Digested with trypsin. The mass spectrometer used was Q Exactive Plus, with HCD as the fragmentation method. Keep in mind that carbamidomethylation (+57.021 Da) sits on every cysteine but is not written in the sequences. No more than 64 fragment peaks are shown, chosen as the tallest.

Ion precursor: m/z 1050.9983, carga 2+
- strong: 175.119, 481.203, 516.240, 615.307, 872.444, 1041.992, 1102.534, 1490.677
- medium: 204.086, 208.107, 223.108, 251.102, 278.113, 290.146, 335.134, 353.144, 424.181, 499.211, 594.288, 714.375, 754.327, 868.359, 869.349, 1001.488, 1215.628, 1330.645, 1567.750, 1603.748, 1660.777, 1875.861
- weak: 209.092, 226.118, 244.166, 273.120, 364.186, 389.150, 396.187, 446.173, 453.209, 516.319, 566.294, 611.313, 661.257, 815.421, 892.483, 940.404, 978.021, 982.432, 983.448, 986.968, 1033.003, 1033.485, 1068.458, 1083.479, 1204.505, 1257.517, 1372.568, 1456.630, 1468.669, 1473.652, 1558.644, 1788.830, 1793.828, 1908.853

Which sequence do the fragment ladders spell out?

Neutral precursor mass: 2099.982 Da, from m/z 1050.9983 at charge 2+.

Start at 19.018 (water plus a proton) and follow the y series from the C-terminus:
y1 175.119: +156.101 = R
y2 290.146: +115.027 = D
y4 516.240: +226.094 = possibly E + P (order not shown)
y5 615.307: +99.067 = V
y6 714.375: +99.068 = V
y7 815.421: +101.046 = T
y8 872.444: +57.023 = G
y9 1001.488: +129.044 = E
y10 1102.534: +101.046 = T
y11 1215.628: +113.094 = L/I
y12 1330.645: +115.017 = D
y13 1490.677: +160.032 = C(+57.02)
y14 1603.748: +113.071 = L/I
y15 1660.777: +57.029 = G
y ion 1788.830: +128.053 = possibly Q, or A + G (order not shown)
y ion 1875.861: +87.031 = S
Subtracting the last y ion from MH+: 225.13 = possibly K + P, or P + Q (order not shown)

We read the b series from the N-terminus, starting from a proton (1.007):
b2 226.118: +225.111 = possibly P + Q (order not shown)
b ion 611.313: +385.195 = an unresolved gap

Reading, N- to C-terminus: [225.111 Da]S[128.053 Da]GLCDLTEGTVV[226.094 Da]DR (unresolved stretches are given as masses). Any L could be I.

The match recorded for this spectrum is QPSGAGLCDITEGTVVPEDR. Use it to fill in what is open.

- QP: calculated 225.111, observed 225.111
- GA: calculated 128.059, observed 128.053
- PE: calculated 226.095, observed 226.094
Peptide mass: 2099.979 Da (calculated).

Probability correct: 0.99
Assignments: 175.119 -> y(1), 208.107 -> b(2)-H2O, 209.092 -> b(2)-NH3, 226.118 -> b(2), 273.120 -> y(2)-NH3, 290.146 -> y(2), 353.144 -> b(4)-NH3, 389.150 -> int(LCD), 424.181 -> b(5)-NH3, 446.173 -> int(GLCD), 481.203 -> b(6)-NH3, 499.211 -> y(4)-NH3, 516.240 -> y(4), 594.288 -> b(7)-NH3, 611.313 -> b(7), 615.307 -> y(5), 714.375 -> y(6), 815.421 -> y(7), 868.359 -> b(9)-H2O, 869.349 -> b(9)-NH3, 872.444 -> y(8), 982.432 -> b(10)-NH3, 986.968 -> y(19)^2+, 1001.488 -> y(9), 1041.992 -> p-H2O^2+, 1083.479 -> b(11)-NH3, 1102.534 -> y(10), 1215.628 -> y(11), 1330.645 -> y(12), 1468.669 -> b(15)-H2O, 1473.652 -> y(13)-NH3, 1490.677 -> y(13), 1567.750 -> b(16)-H2O, 1603.748 -> y(14), 1660.777 -> y(15), 1788.830 -> y(17), 1793.828 -> b(18)-H2O, 1875.861 -> y(18), 1908.853 -> b(19)-H2O